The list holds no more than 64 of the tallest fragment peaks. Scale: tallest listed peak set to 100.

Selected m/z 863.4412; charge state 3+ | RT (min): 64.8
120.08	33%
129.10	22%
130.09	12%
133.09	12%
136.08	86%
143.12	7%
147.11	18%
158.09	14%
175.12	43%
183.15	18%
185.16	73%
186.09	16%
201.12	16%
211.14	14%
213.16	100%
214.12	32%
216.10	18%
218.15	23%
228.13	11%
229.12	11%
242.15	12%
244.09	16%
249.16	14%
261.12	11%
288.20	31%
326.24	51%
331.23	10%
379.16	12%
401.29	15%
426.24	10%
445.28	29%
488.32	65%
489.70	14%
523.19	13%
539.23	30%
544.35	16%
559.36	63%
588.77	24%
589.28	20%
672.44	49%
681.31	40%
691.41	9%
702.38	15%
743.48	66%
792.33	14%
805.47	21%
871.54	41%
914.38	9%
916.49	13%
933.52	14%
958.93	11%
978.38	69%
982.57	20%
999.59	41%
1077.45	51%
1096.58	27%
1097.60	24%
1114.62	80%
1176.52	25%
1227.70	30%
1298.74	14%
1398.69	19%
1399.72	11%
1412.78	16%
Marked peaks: Imm-Y (136.08); y10 (1114.62); b9 (978.38); y7 (743.48); y4 (488.32); y5 (559.36); b10 (1077.45); y6 (672.44); y1 (175.12); y8 (871.54); y9 (999.59); internal VN (214.12); y2 (288.20); y11 (1227.70); b11 (1176.52); y10-NH3 (1097.60); y9-NH3 (982.57); internal DQ-CO (216.10); internal DQ (244.09); internal NA (186.09); y13 (1412.78); internal SI (201.12); y3 (401.29); y12 (1298.74); y1-NH3 (158.09); b7 (792.33); b4 (523.19); internal LD (229.12); b2 (261.12)
Leading candidate: YPDM[Oxidation]PTAADVVNALDQQALASILR (almost certain, 99%)
Modifications: oxidation on M4
Molecular formula: C112H182N30O38S
Calculated mass: 2587.2952 Da
Mass error: +2.5 ppm
Explained intensity: 56%
Protein match: 12S rRNA N(4)-cytidine methyltransferase METTL15 (METTL15, A6NJ78)
Organism: Homo sapiens
Measured neutral mass: 2587.302 Da
Residues whose order the peaks leave open: Y1-P2, D3-M4, P5-A7, A8-D9

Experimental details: Sample origin: Homo sapiens. Sample conditions: strain: HEK293T; material: cells; genotype: Flag empty vector; treatment: pull-down control (Flag empty vector); extract: anti-Flag immunoprecipitate. Digestion: trypsin. Measured on Q Exactive (HCD).